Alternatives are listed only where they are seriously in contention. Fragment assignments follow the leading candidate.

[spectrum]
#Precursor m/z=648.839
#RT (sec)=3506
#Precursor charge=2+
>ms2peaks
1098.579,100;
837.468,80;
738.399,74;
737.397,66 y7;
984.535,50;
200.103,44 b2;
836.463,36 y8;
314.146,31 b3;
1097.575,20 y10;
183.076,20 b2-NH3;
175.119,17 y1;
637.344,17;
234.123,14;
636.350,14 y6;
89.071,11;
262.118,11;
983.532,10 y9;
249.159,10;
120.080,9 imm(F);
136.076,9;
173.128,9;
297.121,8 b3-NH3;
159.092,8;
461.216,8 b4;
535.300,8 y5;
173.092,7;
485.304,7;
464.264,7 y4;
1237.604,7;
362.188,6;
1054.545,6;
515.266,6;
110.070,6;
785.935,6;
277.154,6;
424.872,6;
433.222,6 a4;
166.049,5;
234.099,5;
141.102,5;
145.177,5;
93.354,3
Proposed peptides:
  AQNFVTTAAFAR - 0.99
PTMs: none | Molecular formula: C58H89N17O17 | Calculated monoisotopic mass: 1295.6622 Da | Share of listed intensity explained: 39% | Cleavages seen: 8 of 11 | Protein's organism: Toxoplasma gondii | Measured neutral mass: 1295.663 Da

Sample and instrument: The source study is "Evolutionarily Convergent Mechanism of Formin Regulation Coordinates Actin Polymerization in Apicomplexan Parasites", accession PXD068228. Material from Toxoplasma gondii ME49 was analysed. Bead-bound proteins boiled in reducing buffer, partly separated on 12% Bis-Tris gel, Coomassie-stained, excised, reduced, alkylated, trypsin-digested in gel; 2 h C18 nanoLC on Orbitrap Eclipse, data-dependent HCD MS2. Experimental condition: strain: ME49; extract: in-gel tryptic digest. Digested with trypsin. The peptides were measured on Orbitrap Eclipse.